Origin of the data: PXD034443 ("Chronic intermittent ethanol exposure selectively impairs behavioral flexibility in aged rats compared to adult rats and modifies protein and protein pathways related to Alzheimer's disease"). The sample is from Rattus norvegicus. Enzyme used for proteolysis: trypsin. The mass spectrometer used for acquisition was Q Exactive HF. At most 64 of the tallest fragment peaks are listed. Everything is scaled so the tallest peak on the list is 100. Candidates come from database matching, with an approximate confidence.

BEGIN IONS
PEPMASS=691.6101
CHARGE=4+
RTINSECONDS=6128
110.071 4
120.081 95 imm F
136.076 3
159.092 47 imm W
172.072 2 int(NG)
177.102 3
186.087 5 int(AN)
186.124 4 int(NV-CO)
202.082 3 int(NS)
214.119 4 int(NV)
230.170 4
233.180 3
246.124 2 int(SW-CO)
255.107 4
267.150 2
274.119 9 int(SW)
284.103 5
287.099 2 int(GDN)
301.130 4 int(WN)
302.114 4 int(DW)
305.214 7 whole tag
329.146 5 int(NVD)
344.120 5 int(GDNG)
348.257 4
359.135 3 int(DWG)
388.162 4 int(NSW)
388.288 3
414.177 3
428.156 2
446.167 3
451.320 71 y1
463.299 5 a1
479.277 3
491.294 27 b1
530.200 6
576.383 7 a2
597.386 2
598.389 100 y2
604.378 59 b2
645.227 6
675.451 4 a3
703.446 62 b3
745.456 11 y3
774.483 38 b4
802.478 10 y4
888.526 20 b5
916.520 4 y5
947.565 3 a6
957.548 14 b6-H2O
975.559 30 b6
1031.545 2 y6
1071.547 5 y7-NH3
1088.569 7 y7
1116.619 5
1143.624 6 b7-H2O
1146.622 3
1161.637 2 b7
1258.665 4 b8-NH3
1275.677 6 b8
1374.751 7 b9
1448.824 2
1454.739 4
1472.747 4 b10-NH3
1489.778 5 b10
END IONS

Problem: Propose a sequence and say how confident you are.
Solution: {"(+304.21)-WLVANSWNVDWGDNGFFK(+304.21)": "confident"}

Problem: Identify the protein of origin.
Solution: Cathepsin B (Ctsb, P00787), residues 294 to 311.